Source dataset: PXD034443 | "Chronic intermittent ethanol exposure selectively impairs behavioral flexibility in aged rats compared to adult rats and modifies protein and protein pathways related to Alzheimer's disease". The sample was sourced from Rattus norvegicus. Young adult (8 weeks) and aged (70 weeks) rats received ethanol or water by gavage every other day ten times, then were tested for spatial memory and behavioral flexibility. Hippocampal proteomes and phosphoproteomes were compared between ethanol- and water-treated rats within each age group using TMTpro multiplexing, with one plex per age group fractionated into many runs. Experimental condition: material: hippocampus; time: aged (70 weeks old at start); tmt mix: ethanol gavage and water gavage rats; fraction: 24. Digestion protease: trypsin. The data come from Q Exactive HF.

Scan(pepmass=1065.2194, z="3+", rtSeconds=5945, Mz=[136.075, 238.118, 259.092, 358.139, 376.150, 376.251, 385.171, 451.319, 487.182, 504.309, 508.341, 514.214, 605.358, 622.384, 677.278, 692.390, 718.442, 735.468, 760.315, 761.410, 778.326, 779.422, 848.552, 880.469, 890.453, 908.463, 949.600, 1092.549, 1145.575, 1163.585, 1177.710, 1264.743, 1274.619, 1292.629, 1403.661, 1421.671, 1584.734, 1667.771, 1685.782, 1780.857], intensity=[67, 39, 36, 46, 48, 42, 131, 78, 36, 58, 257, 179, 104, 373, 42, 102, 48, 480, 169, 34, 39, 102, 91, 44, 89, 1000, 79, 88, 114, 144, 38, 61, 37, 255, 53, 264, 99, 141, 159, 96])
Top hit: [TMTpro]-AQTSSEPSAEEYTLMSIDTIINGK[TMTpro]
Reliability: very strong, 99%
PTMs: a TMTpro tag on the N-terminus and a TMTpro tag on K24; Monoisotopic mass: 3192.6357 Da; Mass error: +0.2 ppm; Intensity explained: 93%; Bond coverage: 20 of 23; From protein: Glutamate--cysteine ligase catalytic subunit (Gclc, P19468); Organism: Rattus norvegicus; Measured neutral mass: 3192.636 Da
Labelled peaks:
imm(Y): 136.075
internal EE: 259.092
b1: 376.251
internal EPSA: 385.171
y1: 451.319
b2: 504.309
y2: 508.341
internal PSAEE: 514.214
b3: 605.358
y3: 622.384
internal PSAEEY: 677.278
b4: 692.390
y4-NH3: 718.442
y4: 735.468
b5-H2O: 761.410
b5: 779.422
y5: 848.552
a6: 880.469
b6-H2O: 890.453
b6: 908.463
y6: 949.600
b8: 1092.549
b9-H2O: 1145.575
b9: 1163.585
y8: 1177.710
y9: 1264.743
b10-H2O: 1274.619
b10: 1292.629
b11-H2O: 1403.661
b11: 1421.671
b12: 1584.734
b13-H2O: 1667.771
b13: 1685.782
b14-H2O: 1780.857